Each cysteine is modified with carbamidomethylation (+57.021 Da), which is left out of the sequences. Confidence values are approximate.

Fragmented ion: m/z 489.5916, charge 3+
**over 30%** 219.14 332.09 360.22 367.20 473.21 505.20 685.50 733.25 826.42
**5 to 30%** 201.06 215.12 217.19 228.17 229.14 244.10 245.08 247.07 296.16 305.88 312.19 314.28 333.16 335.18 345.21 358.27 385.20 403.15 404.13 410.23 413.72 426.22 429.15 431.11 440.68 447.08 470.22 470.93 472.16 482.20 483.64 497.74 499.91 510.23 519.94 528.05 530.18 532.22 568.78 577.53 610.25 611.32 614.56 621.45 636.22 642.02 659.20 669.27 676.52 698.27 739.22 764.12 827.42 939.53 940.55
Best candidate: PSEDVLSEHLGRK (confidence 0.99)
Molecular formula: C62H103N19O22
Calculated monoisotopic mass: 1465.7525 Da
Precursor error: +0.3 ppm
Cleavages seen: 9 of 12
Species: Bacillus subtilis
Neutral mass: 1465.753 Da
Termini: one end was not made by the enzyme
Residues the ladder does not order: S7-E8, G11-K13
Annotation:
y3	360.22
y7++	413.72
b4	429.15
y8++	470.22
y4	473.21
precursor-H2O+++	483.64
b9++	497.74
b5-H2O	510.23
y9++	519.94
y10++	577.53
y5	610.25
y11++	642.02
y12++	685.50
y7	826.42
y7 isotope	827.42
y8	939.53
y8 isotope	940.55

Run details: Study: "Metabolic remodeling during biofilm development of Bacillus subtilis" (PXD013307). Source organism: Bacillus subtilis subsp. subtilis NCIB 3610 = ATCC 6051 = DSM 10. The sample: strain: NCIB 3610; material: pellicle biofilm cells; time: 32 h. Protein digestion was performed with trypsin. Fragmented by HCD. Fragments were measured at unit resolution, so match them within 0.5 m/z.